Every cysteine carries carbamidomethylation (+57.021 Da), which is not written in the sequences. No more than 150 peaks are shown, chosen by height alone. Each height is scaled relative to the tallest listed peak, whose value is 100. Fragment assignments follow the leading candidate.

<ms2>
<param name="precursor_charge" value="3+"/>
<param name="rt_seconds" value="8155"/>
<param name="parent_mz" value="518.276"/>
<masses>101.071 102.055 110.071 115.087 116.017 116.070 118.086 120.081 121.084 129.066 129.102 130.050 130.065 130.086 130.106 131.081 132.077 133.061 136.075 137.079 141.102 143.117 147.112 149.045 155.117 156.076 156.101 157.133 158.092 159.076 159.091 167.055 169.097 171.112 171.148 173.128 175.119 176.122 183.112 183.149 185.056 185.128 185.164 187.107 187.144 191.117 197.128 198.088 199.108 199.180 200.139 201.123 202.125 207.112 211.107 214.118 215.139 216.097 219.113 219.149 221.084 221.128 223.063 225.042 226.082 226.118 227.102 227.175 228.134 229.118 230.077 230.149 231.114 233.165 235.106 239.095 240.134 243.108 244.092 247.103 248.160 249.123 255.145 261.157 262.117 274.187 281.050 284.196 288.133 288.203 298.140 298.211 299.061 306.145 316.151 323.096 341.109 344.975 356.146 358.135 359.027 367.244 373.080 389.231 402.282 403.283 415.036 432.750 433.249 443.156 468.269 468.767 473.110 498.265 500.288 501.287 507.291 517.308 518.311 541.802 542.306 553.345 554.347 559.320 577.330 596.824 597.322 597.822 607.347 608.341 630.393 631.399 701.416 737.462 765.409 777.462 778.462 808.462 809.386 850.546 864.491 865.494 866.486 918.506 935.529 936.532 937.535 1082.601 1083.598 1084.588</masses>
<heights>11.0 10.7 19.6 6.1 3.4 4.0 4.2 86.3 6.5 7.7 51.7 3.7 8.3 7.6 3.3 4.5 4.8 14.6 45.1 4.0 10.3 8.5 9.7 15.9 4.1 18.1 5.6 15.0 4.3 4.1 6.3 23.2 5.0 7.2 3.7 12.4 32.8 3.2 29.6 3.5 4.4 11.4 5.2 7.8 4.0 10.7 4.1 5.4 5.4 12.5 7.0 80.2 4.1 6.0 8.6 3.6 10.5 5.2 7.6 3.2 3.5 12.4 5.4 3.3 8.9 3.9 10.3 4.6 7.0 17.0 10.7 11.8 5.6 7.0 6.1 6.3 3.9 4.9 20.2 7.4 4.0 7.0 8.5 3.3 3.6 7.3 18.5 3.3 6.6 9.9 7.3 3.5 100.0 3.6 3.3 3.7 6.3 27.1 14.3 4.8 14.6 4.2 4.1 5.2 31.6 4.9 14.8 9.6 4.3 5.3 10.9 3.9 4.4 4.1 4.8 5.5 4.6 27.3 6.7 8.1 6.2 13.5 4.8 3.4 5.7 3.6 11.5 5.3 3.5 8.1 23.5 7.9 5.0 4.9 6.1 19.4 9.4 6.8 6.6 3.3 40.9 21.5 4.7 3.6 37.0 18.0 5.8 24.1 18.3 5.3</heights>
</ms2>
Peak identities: 175.119 [y_1 +R] | 274.187 [y_2 +V] | 402.282 [y_3 +K] | 630.393 [y_5 +ID] | 777.462 [y_6 +F] | 389.231 [y_6++] | 864.491 [y_7 +S] | 432.750 [y_7++] | 935.529 [y_8 +A] | 468.269 [y_8++] | 1082.601 [y_9 +F] | 541.802 [y_9++] | 228.134 [b_2 +LN] | 158.092 [y_1-NH3] | 918.506 [y_8-NH3] | 596.824 [y_10-H2O++] | 597.322 [y_10-NH3++] | 211.107 [b_2-NH3] | 200.139 [a_2] | 288.133 [int. FAS-H2O] | 306.145 [int. FAS] | 358.135 [int. NN[+0.9840]Q] | 101.071 [imm. Q] | 120.081 [imm. F] | 121.084 [imm. F isotope] | 176.122 [y_1 isotope] | 403.283 [y_3 isotope] | 433.249 [y_7++ isotope] | 468.767 [y_8++ isotope] | 542.306 [y_9++ isotope] | 597.822 [y_10-NH3++ isotope] | 631.399 [y_5 isotope] | 778.462 [y_6 isotope] | 865.494 [y_7 isotope] | 936.532 [y_8 isotope] | 937.535 [y_8 2nd isotope] | 1083.598 [y_9 isotope]
Sequences that fit:
#1 LNN[+0.9840]QFASFIDKVR | about even, 40%
#2 LN[+0.9840]NQFASFIDKVR | less likely, 35%
#3 LNNQ[+0.9840]FASFIDKVR | less likely, 20%

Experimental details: This sample is of Homo sapiens origin. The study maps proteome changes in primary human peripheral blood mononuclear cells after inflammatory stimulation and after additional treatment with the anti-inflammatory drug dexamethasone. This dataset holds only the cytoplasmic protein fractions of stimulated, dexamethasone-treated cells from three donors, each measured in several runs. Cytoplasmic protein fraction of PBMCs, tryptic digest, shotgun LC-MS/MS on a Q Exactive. Experimental condition: material: peripheral blood mononuclear cells; treatment: inflammatory stimulation plus dexamethasone; extract: cytoplasmic proteins. Tandem mass spectra were obtained by HCD.